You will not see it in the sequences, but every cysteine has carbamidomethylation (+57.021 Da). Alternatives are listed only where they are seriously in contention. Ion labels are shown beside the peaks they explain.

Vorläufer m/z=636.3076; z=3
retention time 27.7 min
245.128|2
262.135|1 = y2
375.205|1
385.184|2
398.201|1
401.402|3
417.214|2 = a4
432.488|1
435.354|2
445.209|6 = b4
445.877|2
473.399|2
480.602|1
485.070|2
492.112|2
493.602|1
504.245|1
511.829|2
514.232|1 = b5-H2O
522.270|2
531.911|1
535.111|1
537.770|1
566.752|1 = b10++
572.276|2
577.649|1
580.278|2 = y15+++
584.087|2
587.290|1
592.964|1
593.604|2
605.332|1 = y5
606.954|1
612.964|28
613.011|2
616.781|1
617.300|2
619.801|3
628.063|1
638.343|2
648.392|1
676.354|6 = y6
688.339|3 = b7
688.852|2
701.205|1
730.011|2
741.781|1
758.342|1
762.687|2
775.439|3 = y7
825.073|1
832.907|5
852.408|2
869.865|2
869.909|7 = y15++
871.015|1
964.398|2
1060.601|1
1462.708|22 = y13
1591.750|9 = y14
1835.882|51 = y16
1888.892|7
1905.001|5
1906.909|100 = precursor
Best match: APFESGVCFHVATNKDK [0.99]
Mods: only the fixed ones | Calculated monoisotopic mass: 1905.9043 Da | From protein: Lipoprotein (CCNA_01534, A0A0H3C865) | Residues: 27-43 | Precursor neutral mass: 1905.901 Da

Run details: The sample was obtained from Caulobacter vibrioides NA1000. Experimental condition: strain: NA1000; medium: PYE. Enzymatic digestion was performed using trypsin. Analysis was carried out on timsTOF Pro.